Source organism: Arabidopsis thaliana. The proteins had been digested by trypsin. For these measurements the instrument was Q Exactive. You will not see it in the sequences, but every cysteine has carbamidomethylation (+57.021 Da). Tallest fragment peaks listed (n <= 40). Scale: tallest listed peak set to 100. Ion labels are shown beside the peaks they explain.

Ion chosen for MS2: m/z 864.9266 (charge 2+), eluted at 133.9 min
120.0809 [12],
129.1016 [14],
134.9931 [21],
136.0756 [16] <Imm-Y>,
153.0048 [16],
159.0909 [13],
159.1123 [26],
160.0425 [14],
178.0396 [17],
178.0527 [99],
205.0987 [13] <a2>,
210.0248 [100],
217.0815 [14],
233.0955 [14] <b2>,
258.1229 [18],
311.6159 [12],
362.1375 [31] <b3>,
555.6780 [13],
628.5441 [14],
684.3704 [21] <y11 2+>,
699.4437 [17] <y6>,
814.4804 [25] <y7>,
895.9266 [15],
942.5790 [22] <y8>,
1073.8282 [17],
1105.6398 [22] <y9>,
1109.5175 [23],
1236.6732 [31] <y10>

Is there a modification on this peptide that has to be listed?
Nope.

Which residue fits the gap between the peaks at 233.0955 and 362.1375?
A residue mass of 129.0426, that of glutamate (E), matches the observed gap of 129.0420.

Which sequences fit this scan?
- TMEMMYKDVIQALR (confidence 99%)

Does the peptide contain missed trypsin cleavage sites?
The count is 1, after K7.

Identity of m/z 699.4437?
The peak at m/z 699.4437 belongs to y6, i.e. the last 6 residues (VIQALR), charge 1+.